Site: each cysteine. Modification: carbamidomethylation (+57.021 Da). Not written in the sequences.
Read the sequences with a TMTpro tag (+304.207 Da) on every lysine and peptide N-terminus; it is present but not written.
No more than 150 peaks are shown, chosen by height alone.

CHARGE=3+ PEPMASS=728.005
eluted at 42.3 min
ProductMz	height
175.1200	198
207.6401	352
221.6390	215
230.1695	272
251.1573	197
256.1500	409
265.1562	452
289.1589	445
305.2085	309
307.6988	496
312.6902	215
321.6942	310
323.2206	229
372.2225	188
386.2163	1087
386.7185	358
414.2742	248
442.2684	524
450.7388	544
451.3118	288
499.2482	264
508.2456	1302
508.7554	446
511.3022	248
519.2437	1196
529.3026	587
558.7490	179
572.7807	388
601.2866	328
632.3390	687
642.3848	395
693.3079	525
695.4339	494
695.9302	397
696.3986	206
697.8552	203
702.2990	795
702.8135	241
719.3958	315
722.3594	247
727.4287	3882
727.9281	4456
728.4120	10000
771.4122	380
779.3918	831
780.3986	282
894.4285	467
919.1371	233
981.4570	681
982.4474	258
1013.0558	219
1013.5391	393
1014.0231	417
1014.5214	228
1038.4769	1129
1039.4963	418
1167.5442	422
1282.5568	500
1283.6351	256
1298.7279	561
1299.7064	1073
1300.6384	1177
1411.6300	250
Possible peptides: {"HSLEEDEGSDFITENR": "99%"}
Mods: only the fixed ones; Chemical formula: C85[13C]7H141N23[15N]2O36; Matched intensity: 35%; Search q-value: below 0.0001; Source protein: Gamma-taxilin (TXLNG, Q9NUQ3); Protein positions: 78-93; Organism: Homo sapiens; Observed mass: 2180.993 Da; Order not shown by the fragments: T13-E14
Peak labels:
- 175.1200: y1
- 221.6390: b1^2
- 256.1500: b2-18^2
- 265.1562: b2^2
- 289.1589: y2
- 312.6902: b3-18^2
- 321.6942: b3^2
- 386.2163: b4^2
- 386.7185: b4^2 iso1
- 414.2742: a1
- 442.2684: b1
- 450.7388: b5^2
- 499.2482: b6-18^2
- 508.2456: b6^2
- 511.3022: b2-18
- 519.2437: y4
- 529.3026: b2
- 572.7807: b7^2
- 601.2866: b8^2
- 632.3390: y5
- 642.3848: b3
- 693.3079: b10-18^2
- 702.2990: b10^2
- 779.3918: y6
- 780.3986: y6 iso1
- 894.4285: y7
- 981.4570: y8
- 1038.4769: y9
- 1167.5442: y10
- 1282.5568: y11

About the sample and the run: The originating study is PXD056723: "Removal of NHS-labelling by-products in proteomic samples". Species in the dataset: Homo sapiens and Bos taurus. Digestion protease: trypsin. Tandem mass spectra were obtained on Orbitrap Ascend by means of HCD fragmentation.